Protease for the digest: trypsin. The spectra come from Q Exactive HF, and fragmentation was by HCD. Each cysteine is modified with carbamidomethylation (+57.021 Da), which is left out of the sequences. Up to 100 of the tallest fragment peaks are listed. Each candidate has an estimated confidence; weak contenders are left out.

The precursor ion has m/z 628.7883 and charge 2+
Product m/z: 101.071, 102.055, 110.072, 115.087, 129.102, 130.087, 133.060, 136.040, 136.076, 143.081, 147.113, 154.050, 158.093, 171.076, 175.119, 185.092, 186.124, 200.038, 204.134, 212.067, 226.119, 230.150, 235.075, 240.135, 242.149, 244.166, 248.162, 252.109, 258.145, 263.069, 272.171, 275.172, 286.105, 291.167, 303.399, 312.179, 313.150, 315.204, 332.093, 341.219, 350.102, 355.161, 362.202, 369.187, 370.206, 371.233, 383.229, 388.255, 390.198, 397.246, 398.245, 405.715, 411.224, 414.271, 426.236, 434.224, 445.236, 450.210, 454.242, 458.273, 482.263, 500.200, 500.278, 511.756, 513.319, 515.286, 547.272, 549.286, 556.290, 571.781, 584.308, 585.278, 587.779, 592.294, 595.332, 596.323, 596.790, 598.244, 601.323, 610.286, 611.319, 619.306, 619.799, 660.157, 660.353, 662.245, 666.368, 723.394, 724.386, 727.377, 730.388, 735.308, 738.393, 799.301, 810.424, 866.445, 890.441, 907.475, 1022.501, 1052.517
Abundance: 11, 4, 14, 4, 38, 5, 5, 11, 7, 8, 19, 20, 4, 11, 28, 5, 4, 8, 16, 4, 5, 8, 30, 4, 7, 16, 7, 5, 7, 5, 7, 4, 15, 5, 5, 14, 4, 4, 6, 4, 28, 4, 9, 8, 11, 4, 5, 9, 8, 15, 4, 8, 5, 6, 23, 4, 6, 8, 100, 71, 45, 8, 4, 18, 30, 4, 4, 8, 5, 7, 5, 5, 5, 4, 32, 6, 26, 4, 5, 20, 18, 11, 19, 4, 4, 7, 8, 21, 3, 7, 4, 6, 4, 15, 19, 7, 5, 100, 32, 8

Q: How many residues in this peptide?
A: It contains 12 residues.

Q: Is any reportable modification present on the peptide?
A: Reportable modification: yes; oxidation on M2.

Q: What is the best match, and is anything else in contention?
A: SM[+15.9949]DPSGAHPSVR 99%

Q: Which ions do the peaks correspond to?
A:
175.119  y1
458.273  y4
595.332  y5
666.368  y6
723.394  y7
362.202  y7(2+)
810.424  y8
405.715  y8(2+)
907.475  y9
454.242  y9(2+)
1022.501  y10
511.756  y10(2+)
585.278  y11(2+)
235.075  b2
350.102  b3
662.245  b7
799.301  b8
158.093  y1-NH3
890.441  y9-NH3
445.236  y9-H2O(2+)
171.076  b2-CH4SO
286.105  b3-CH4SO
332.093  b3-H2O
598.244  b7-CH4SO
735.308  b8-CH4SO
596.790  p-CH4SO(2+)
185.092  int PS
263.069  int M[+15.9949]D
313.150  int PSGA
450.210  int PSGAH
110.072  imm(H)

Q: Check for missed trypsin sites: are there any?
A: No, none.

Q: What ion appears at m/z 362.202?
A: Ion: y7(2+). m/z: 362.202. Corresponds to the last 7 residues (GAHPSVR), charge 2+.

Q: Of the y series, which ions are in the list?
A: y1, y4, y5, y6, y7, y8, y9, y10 and y11.

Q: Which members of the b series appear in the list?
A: b2, b3, b7 and b8.